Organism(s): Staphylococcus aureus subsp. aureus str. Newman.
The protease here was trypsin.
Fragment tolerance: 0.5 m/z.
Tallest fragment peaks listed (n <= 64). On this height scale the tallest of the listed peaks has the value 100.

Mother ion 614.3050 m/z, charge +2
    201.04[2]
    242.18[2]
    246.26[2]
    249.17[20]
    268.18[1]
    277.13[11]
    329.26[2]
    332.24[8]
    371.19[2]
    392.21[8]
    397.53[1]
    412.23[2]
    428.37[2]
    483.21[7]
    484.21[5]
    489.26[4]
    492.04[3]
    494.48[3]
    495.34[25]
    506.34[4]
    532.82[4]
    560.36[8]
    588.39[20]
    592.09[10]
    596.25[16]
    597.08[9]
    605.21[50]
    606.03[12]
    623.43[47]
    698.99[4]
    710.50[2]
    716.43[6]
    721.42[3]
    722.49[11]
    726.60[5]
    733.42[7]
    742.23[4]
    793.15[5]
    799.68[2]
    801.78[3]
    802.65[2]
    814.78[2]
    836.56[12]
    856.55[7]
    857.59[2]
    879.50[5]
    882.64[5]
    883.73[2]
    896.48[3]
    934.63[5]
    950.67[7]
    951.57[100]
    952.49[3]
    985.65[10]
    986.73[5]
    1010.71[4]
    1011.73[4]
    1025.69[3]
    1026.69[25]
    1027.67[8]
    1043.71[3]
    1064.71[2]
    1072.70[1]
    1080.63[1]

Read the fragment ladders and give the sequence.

The neutral mass calculated from the precursor m/z 614.3050 and charge 2+ is 1226.595 Da.

The y-ion series, read from the C-terminus, with a start of 19.018 (water plus a proton):
y(n) 332.24: +313.22 = an unread stretch
y(n) 495.34: +163.10 = Y
y(n) 623.43: +128.09 = K/Q
y(n) 722.49: +99.06 = V
y(n) 836.56: +114.07 = N
y(n) 951.57: +115.01 = D
y(n) 1064.71: +113.14 = L/I
From the last y ion to the whole peptide (MH+): 162.89 = Y

Take a proton (1.007) as the start and read the b series from the N-terminus:
b2 277.13: +276.12 = tentatively E + F, or E + M(+15.99), or L/I + Y, order unknown
b3 392.21: +115.08 = D
b4 506.34: +114.13 = N
b6 733.42: +227.08 = tentatively A + R, or K/Q + V, or L/I + N, order unknown
b7 896.48: +163.06 = Y
The last b ion falls 313.11 short of MH+ minus water, which corresponds to an unread stretch

The steps fix YLDNV(K/Q)Y<313.22>, where a mass stands for residues that they leave open. L is written for L/I.

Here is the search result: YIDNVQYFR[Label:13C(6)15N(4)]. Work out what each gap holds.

Gap 313.22 -> FR[Label:13C(6)15N(4)] (313.178)
Calculated mass 1226.596 Da; observed 1226.595 Da.

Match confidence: very strong, 99%
What each peak is: y7 951.57, p-18^2+ 605.21, y4 623.43, y3 495.34, a2 249.17, b5-17 588.39, y6 836.56, y5 722.49, b2 277.13, b3 392.21, y2 332.24, b6 733.42, b6-17 716.43, b7-17 879.50, y8^2+ 532.82, b4-17 489.26, b4 506.34, b7 896.48, y7 M+1 952.49, b8-18 1025.69, y8 1064.71